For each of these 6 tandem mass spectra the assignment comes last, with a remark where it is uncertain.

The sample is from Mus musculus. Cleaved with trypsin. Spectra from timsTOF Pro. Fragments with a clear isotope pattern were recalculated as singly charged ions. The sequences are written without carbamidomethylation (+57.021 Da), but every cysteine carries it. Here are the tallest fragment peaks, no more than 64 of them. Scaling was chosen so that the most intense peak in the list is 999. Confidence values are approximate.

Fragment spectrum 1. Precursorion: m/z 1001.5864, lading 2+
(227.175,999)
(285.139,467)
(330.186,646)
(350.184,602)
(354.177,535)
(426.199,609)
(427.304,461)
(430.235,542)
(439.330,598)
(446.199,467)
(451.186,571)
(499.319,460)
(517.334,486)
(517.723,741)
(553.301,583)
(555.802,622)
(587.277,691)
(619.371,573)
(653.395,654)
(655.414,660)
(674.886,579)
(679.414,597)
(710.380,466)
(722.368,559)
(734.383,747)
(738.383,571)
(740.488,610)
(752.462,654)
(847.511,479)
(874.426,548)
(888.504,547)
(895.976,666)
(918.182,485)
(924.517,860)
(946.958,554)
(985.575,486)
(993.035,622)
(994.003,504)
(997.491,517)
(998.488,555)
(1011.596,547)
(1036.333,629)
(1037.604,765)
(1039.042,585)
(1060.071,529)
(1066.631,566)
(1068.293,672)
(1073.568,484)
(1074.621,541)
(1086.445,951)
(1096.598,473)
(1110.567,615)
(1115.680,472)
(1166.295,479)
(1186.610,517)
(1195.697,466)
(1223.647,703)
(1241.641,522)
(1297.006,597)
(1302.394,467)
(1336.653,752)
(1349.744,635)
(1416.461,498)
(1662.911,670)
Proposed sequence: IIIVTNPVDILTYVVW(+15.99)K - doubtful, 30%
Peak labels:
b2	227.18
b4	439.33
y11(2+)	674.89
y5	710.38
y15(2+)	888.50
y7	924.52
y8	1037.60
y14	1662.91

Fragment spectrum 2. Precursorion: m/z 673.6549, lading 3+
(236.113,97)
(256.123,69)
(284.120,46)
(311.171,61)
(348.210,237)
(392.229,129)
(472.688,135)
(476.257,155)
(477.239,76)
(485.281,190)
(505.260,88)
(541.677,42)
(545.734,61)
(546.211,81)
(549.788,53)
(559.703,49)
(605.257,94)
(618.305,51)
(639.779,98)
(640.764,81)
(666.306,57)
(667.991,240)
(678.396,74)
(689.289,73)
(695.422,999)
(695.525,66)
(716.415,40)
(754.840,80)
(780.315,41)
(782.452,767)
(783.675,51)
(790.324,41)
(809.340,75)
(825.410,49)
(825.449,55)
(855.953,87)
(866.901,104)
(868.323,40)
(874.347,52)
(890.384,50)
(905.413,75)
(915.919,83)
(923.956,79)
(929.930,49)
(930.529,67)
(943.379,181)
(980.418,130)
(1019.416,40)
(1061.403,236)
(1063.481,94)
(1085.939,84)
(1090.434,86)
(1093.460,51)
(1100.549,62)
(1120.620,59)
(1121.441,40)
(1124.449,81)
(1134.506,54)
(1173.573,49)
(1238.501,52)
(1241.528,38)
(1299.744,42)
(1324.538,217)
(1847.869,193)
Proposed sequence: ATENDIYNFFSPLNPVR with a sodium ion in place of a proton (+21.982 Da) (unlocalised) - tentative, 40%
Peak labels:
internal-NPV	311.17
y6(2+)	348.21
y4	485.28
parent-NH3(3+)	667.99
y6-NH3	678.40
y6	695.42
y7	782.45
y15(2+)	923.96
b8	943.38
b9	1090.43
b11	1324.54

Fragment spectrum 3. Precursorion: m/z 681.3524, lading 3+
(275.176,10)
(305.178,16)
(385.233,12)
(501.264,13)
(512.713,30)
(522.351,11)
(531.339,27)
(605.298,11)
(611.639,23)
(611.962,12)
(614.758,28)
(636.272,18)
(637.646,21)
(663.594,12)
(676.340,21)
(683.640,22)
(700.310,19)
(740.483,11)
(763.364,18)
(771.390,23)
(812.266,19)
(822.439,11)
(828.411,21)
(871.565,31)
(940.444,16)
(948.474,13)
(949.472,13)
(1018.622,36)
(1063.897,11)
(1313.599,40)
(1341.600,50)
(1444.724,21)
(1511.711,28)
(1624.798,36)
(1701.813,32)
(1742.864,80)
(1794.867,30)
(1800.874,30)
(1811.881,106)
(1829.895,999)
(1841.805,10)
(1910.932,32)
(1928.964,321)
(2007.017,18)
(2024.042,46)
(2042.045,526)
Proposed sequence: IVSSNVGVDDFGLGILLASK, carrying a calcium ion in place of two protons (+37.947 Da) at an undetermined site - fairly confident, 90%
Peak labels:
y3	305.18
b5	501.26
y15(2+)	771.39
y16(2+)	828.41
y9	871.57
y10	1018.62
a13	1313.60
b13	1341.60
b15	1511.71
b16	1624.80
y17	1742.86
y18-H2O	1811.88
y18	1829.90
y19-H2O	1910.93
y19	1928.96
parent	2042.05

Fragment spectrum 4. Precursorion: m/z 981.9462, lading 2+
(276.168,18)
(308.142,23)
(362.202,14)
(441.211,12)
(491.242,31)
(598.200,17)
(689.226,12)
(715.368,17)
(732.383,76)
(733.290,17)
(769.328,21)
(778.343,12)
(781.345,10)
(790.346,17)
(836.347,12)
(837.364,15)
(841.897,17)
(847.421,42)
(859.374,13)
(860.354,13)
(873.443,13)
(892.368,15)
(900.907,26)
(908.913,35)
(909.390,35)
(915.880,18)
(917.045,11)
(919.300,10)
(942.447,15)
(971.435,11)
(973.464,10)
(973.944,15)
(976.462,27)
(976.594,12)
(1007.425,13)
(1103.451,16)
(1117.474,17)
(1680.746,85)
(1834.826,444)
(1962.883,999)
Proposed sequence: GAPGPSTCMKEN(+0.98)QLESQK - fairly confident, 90%
Calculated mass: 1961.8823 Da | Precursor mass error: -2.3 ppm | Protein match: A-kinase anchor protein 4 (Akap4, Q60662)
Peak labels:
y3	362.20
y4	491.24
y6-NH3	715.37
y6	732.38
b16-NH3(2+)	836.35
y7	847.42
b17(2+)	908.91
y16-NH3(2+)	909.39
y8	976.46
y14	1680.75
y16	1834.83
parent	1962.88

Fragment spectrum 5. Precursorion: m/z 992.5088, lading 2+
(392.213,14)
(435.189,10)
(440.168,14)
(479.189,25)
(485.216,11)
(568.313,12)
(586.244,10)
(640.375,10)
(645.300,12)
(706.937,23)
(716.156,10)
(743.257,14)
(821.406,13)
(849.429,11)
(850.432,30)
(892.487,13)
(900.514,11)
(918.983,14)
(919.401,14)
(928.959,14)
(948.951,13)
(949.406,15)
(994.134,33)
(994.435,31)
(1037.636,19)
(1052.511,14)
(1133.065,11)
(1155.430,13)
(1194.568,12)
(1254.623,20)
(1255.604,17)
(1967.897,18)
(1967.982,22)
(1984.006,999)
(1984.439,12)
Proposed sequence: VNAGDQPGADLGPLITPQAK + a sodium ion in place of a proton (+21.982 Da) (site open) - tentative, 40%
Peak labels:
b5	479.19
y11-NH3(2+)	568.31
y6-NH3	640.38
y17(2+)	850.43
y10	1037.64
parent	1984.01

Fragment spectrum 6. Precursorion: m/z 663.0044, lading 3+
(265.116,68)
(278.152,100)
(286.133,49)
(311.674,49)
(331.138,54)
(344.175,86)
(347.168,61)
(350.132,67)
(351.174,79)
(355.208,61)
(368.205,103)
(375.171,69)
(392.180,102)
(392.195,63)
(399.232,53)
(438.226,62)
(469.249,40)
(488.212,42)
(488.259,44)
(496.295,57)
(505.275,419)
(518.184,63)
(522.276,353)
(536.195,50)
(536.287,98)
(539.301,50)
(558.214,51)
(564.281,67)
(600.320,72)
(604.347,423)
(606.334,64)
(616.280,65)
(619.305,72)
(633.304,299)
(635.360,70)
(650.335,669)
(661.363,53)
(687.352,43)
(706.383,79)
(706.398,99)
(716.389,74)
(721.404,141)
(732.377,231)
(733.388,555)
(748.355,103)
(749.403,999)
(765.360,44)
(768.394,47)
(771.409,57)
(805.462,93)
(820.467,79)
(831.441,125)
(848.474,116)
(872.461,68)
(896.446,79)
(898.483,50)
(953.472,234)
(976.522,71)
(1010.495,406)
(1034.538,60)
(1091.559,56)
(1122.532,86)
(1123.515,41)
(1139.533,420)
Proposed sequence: NVHK(+43.01)QVVEGGYEVLNMK - fairly confident, 90%
Calculated mass: 1985.9993 Da | Precursor mass error: -4.0 ppm | Protein match: L-lactate dehydrogenase C chain (Ldhc, P00342)
Peak labels:
y2	278.15
internal-GYE	350.13
b3	351.17
y3-NH3	375.17
internal-YEV	392.18
y3	392.20
internal-K(+43.01)QV	399.23
y4	505.28
b4	522.28
y5	604.35
b11-NH3(2+)	619.31
b5-NH3	633.30
b5	650.34
a6	721.40
b6-NH3	732.38
y6	733.39
b6	749.40
b7-NH3	831.44
b7	848.47
y7	896.45
y8	953.47
y9	1010.50
b9	1034.54
b10	1091.56
y10	1139.53